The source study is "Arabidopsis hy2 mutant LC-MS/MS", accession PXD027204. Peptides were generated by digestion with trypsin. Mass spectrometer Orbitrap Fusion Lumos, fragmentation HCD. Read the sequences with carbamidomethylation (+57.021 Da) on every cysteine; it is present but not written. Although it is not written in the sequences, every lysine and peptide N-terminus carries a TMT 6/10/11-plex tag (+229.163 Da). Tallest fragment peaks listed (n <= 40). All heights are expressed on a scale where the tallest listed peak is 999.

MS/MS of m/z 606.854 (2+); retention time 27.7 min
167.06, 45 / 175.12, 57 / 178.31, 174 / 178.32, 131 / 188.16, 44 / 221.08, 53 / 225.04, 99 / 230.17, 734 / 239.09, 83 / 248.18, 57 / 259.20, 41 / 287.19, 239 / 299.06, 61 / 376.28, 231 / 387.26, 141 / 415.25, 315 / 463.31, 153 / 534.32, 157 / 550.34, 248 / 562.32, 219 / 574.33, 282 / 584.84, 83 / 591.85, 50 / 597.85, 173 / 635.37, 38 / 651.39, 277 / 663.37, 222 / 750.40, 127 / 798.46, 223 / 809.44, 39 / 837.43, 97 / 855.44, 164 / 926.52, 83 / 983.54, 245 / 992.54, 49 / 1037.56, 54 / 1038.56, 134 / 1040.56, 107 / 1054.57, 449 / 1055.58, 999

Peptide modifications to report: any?
No reportable modification.

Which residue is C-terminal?
K, lysine.

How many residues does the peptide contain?
Length: 7 residues.

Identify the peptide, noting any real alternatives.
GQFTSSK
Match probability: 99%
Next best: none found

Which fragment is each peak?
376.28 -> y1 | 463.31 -> y2 | 550.34 -> y3 | 651.39 -> y4 | 798.46 -> y5 | 926.52 -> y6 | 287.19 -> b1 | 415.25 -> b2 | 562.32 -> b3 | 663.37 -> b4 | 750.40 -> b5 | 837.43 -> b6 | 259.20 -> a1 | 387.26 -> a2 | 534.32 -> a3 | 635.37 -> a4 | 809.44 -> a6 | 597.85 -> parent-H2O(2+) | 230.17 -> cleaved tag

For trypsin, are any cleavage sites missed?
Zero missed sites.

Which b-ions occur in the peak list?
b1, b2, b3, b4, b5 and b6.